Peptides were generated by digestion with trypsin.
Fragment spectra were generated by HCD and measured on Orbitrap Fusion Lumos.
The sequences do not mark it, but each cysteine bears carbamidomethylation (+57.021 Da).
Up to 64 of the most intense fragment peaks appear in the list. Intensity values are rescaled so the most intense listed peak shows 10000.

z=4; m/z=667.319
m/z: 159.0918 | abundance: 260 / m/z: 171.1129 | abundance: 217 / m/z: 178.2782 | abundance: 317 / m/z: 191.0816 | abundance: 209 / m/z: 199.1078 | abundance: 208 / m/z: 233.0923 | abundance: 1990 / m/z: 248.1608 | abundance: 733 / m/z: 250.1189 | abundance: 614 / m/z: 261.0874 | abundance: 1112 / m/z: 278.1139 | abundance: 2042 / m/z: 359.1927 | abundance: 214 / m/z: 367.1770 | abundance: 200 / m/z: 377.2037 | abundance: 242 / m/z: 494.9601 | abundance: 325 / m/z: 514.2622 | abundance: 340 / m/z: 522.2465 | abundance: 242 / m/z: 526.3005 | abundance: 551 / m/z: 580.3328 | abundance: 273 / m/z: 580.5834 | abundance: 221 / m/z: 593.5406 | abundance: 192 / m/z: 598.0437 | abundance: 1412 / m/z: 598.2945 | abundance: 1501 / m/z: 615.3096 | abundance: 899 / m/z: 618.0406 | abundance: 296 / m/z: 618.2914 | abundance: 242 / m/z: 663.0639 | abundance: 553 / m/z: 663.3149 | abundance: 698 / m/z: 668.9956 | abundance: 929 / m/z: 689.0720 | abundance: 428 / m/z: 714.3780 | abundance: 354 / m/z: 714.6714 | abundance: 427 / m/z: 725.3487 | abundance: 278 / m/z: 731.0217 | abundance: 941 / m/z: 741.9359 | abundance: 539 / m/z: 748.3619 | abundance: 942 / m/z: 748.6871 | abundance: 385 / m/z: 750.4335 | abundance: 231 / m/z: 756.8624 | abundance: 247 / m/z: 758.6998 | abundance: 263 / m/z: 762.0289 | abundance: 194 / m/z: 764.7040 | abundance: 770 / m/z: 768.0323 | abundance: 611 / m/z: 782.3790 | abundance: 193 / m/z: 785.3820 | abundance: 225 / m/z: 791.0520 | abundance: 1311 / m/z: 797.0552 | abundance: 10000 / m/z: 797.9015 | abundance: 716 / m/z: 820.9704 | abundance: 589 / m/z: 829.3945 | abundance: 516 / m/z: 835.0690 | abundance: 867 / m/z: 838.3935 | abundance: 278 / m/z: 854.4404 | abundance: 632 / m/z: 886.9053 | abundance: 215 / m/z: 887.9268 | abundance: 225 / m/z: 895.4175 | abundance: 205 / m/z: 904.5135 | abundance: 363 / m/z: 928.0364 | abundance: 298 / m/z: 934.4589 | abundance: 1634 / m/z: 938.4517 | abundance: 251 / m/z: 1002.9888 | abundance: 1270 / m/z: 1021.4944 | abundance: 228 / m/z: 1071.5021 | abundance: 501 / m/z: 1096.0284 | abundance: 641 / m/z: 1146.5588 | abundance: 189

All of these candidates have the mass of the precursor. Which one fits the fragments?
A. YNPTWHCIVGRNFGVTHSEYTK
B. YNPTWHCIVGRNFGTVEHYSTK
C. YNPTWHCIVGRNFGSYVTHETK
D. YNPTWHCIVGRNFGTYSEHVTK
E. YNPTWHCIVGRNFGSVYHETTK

Chosen: C (YNPTWHCIVGRNFGSYVTHETK).

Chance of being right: 99%
Interpreted peaks: 248.1608 -> y2; 377.2037 -> y3; 514.2622 -> y4; 615.3096 -> y5; 714.3780 -> y6; 1021.4944 -> y9; 748.3619 -> y13(2+); 797.9015 -> y14(2+); 854.4404 -> y15(2+); 934.4589 -> y16(2+); 1002.9888 -> y17(2+); 668.9956 -> y17(3+); 1096.0284 -> y18(2+); 731.0217 -> y18(3+); 1146.5588 -> y19(2+); 764.7040 -> y19(3+); 797.0552 -> y20(3+); 598.0437 -> y20(4+); 835.0690 -> y21(3+); 278.1139 -> b2; 895.4175 -> b15(2+); 359.1927 -> y3-H2O; 261.0874 -> b2-NH3; 886.9053 -> b15-NH3(2+); 250.1189 -> a2; 663.0639 -> prec-NH3(4+); 171.1129 -> internal PT-CO; 199.1078 -> internal PT; 522.2465 -> internal PTWH; 159.0918 -> Imm-W; 598.2945 -> y20(4+)+i; 663.3149 -> prec-NH3(4+)+i